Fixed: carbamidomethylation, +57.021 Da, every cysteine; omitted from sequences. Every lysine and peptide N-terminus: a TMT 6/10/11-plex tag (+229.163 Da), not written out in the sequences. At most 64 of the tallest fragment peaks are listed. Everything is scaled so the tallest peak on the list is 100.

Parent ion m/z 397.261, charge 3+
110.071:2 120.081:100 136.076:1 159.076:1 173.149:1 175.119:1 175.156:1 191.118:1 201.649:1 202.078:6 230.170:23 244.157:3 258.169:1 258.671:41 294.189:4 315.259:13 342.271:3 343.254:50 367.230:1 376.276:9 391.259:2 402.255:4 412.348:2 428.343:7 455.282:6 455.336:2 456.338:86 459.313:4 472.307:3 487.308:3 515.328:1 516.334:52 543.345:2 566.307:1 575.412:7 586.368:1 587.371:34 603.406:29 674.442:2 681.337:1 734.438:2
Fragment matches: 120.081 imm(F); 456.338 b2; 516.334 y3; 343.254 b1; 258.671 y3^2+; 587.371 y4; 603.406 b3; 230.170 intact tag; 315.259 a1; 376.276 y1; 575.412 a3; 428.343 a2; 294.189 y4^2+; 459.313 y2; 674.442 b4; 734.438 y5; 391.259 precursor-H2O^3+
Proposed peptides:
1) ILFAGT[Dehydrated]K	0.90
Modifications: dehydration on T6; Monoisotopic mass: 1188.7636 Da; Intensity explained: 91%

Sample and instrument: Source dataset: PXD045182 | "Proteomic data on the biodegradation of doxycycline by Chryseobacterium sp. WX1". Taxonomy: Chryseobacterium sp. P567. Conditions of this sample: strain: WX1; material: cells; time: 24 h; medium: doxycycline degradation medium. Enzyme: trypsin. Peptides were fragmented with HCD and the spectra were recorded on Orbitrap Exploris 480.